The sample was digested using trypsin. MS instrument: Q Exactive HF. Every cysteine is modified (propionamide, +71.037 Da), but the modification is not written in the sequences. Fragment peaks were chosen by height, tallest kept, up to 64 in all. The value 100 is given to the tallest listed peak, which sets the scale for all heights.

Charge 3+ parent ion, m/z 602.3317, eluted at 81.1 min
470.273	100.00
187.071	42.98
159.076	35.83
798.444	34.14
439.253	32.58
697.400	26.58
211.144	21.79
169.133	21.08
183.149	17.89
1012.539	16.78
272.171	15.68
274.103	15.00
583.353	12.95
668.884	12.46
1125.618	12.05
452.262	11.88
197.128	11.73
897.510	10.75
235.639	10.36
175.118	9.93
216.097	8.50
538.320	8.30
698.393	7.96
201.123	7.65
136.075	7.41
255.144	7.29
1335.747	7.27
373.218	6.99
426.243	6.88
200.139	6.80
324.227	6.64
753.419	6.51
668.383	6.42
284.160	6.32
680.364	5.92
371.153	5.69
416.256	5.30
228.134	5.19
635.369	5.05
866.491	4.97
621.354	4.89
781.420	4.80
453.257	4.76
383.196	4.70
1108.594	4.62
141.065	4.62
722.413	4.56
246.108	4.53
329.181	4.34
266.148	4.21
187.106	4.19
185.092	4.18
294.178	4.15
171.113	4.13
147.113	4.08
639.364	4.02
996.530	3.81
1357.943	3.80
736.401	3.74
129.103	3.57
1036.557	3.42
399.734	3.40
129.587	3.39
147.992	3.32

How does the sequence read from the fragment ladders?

Taking the precursor at m/z 602.3317 with its charge of 3+, we get a neutral mass of 1803.973 Da.

y-ion ladder, read starting at the C-terminus, from H2O plus a proton (19.018):
y1 175.118: +156.100 = R
y2 272.171: +97.053 = P
y3 373.218: +101.047 = T
y4 470.273: +97.055 = P
y5 583.353: +113.080 = L/I
y6 697.400: +114.047 = N
y7 798.444: +101.044 = T
y8 897.510: +99.066 = V
y9 1012.539: +115.029 = D
y10 1125.618: +113.079 = L/I
y12 1335.747: +210.129 = a gap that may be L/I + P (this step gives no order)
Delta (MH+ - last y): 469.23 = residues not identified by this step

Take a proton (1.007) as the start and read the b series from the N-terminus:
b ion 187.071: +186.064 = a gap that may be W, or A + D, or E + G (this step gives no order)
b ion 274.103: +87.032 = S
b ion 371.153: +97.050 = P
b ion 680.364: +309.211 = residues not identified by this step
b ion 1108.594: +428.230 = residues not identified by this step

Between the cleavages of b 371.153 and y 1335.747, by the precursor mass: 99.09 = V

The steps fix [186.064 Da]SPV[210.129 Da]LDVTNLPTPR, where a mass stands for residues that they leave open. Each L may be isoleucine.

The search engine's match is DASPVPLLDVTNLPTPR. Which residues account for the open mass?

186.064 Da is DA, whose residues add up to 186.064.
210.129 Da is PL, whose residues add up to 210.137.
Whole peptide: calculated 1803.973 Da, measured 1803.973.

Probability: 0.99
Explained peaks:
a2	159.076
PV-CO internal	169.133
y1	175.118
PL-CO internal	183.149
SP internal	185.092
b2	187.071
PV internal	197.128
NL-CO internal	200.139
VT internal	201.123
PL internal	211.144
TN internal	216.097
NL internal	228.134
y4++	235.639
a3	246.108
y2-NH3	255.144
SPV-H2O internal	266.148
y2	272.171
b3	274.103
SPV internal	284.160
PVP internal	294.178
PLL internal	324.227
TNL internal	329.181
b4	371.153
y3	373.218
PLLD internal	439.253
y4-H2O	452.262
y4	470.273
PLLDV internal	538.320
y5	583.353
y12++	668.383
b7	680.364
y6	697.400
y7-NH3	781.420
y7	798.444
y8	897.510
y9	1012.539
b11	1108.594
y10	1125.618
y12	1335.747